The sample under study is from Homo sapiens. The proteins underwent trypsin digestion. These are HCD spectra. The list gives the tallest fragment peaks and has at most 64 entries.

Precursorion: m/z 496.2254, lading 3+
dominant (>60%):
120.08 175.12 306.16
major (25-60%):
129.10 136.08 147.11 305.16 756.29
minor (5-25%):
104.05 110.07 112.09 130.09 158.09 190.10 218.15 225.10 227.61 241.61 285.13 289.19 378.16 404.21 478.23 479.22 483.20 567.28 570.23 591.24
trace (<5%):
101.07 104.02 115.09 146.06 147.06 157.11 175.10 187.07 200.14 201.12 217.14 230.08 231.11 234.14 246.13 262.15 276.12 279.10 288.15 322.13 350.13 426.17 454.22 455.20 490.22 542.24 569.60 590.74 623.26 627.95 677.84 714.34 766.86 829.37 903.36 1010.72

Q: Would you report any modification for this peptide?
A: The answer is no.

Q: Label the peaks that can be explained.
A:
y1 +K 147.11
y2 +A 218.15
y3 +A 289.19
y4 +D 404.21
y5 +Y 567.28
y6 +F 714.34
y7 +D 829.37
b9++ 542.24
y1-H2O 129.10
y1-NH3 130.09
y2-H2O 200.14
y2-NH3 201.12
b4-NH3 483.20
b4-H2O++ 241.61
b5-NH3 570.23
b5-H2O++ 285.13
b7-NH3 756.29
b7-H2O++ 378.16
b8-NH3 903.36
b10-H2O++ 590.74
b10-NH3++ 591.24
a1 101.07
precursor-H2O+++ 490.22
internal AD 187.07
internal SH 225.10
internal YD 279.10
internal YDA 350.13
internal DFY 426.17
immonium H 110.07
immonium F 120.08
immonium Y 136.08

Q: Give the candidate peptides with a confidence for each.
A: QFSHSADFYDAAK, probability 99%